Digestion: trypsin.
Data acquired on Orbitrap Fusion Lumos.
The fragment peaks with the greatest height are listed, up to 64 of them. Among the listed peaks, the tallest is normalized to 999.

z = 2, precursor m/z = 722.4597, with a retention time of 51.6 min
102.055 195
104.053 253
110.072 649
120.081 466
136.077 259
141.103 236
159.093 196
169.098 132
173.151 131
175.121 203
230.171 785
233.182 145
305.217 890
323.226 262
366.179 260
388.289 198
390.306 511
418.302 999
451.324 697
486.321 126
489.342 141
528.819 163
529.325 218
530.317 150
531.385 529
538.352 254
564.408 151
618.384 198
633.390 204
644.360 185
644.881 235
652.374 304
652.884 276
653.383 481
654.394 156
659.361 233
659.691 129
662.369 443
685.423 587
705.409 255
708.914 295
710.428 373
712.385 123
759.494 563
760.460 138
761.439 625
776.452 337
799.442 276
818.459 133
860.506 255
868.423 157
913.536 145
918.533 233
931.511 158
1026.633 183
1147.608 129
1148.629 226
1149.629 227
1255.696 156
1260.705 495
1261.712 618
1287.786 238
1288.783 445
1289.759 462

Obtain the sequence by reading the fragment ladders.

Charge 2+ and m/z 722.4597 put the neutral mass of the precursor at 1442.905 Da.

y fragments, read from the C-terminus, starting with one water and one proton (19.018):
y1 451.324: +432.306 = K(+304.21)
y2 538.352: +87.028 = S
y3 685.423: +147.071 = F
y5 913.536: +228.113 = tentatively D + L/I, or E + V, or M + P, order unknown
y6 1026.633: +113.097 = L/I
From the end of the y ladder to the whole peptide (MH+): 417.28 = L/I with the terminal +304.21

b-ion series, N-terminus onward, starting at 1.007 (a proton):
b1 418.302: +417.295 = L/I with the terminal +304.21
b2 531.385: +113.083 = L/I
b4 759.494: +228.109 = tentatively D + L/I, or E + V, or M + P, order unknown
Spacing between the final b ion and MH+ minus water: 666.41 = a gap, left open

Putting the steps together: [TMTpro]-LL<228.109>FSK[TMTpro]. This is not a full sequence. Read L as L or I.

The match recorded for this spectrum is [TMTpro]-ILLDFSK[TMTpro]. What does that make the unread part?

228.109 = LD (calculated 228.111)
Calculated mass 1442.899 Da; observed 1442.905 Da.

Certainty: 0.95
Identified fragments: {"120.08": "immonium F", "305.22": "intact tag", "390.31": "a(1)", "418.30": "b(1)", "451.32": "y(1)", "531.39": "b(2)", "538.35": "y(2)", "685.42": "y(3)", "759.49": "b(4)", "913.54": "y(5)", "1026.63": "y(6)"}